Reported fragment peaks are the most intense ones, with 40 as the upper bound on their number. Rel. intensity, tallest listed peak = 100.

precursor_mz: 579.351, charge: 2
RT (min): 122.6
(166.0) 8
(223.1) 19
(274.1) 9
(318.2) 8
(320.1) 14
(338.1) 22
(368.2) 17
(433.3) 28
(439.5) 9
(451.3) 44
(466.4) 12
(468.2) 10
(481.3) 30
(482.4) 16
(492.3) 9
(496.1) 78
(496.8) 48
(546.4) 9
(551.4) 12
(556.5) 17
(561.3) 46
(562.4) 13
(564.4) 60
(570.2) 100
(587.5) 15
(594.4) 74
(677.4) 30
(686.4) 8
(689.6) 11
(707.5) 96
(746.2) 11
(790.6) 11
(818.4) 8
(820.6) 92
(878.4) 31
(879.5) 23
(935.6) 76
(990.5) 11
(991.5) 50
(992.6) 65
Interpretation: KPAALIILDGF (confident)
Calculated mass: 1156.6856 Da
Intensity explained: 67%
Bond coverage: 7 of 10
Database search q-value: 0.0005
From protein: 2,3-bisphosphoglycerate-independent phosphoglycerate mutase (gpmI, P39773)
Residues: 4-14
Protein's organism: Bacillus subtilis
Termini: one end was not made by the enzyme
Residues the ladder does not order: K1-A4
Identified fragments: precursor-H2O 2+ at 570.2; b(7) at 707.5; b(8) at 820.6; b(9) at 935.6; b(6) at 594.4; b(10) at 992.6; y(5) at 564.4; b(10) 2+ at 496.8; y(4) at 451.3; y(6) at 677.4; b(5) at 481.3; y(4)-H2O at 433.3; y(3) at 338.1; y(2) at 223.1; b(4) at 368.2; y(3)-H2O at 320.1; y(7) at 790.6; y(5)-H2O at 546.4; y(1) at 166.0

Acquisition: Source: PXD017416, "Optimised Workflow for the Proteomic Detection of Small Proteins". The origin of the sample is Bacillus subtilis subsp. subtilis str. 168. Recorded for this sample: strain: 168 trp+; material: cells; extract: trypsin digest; method: LTQ Orbitrap Elite, CID. Protease for the digest: trypsin. Fragmentation | CID. Fragment tolerance: 0.5 m/z.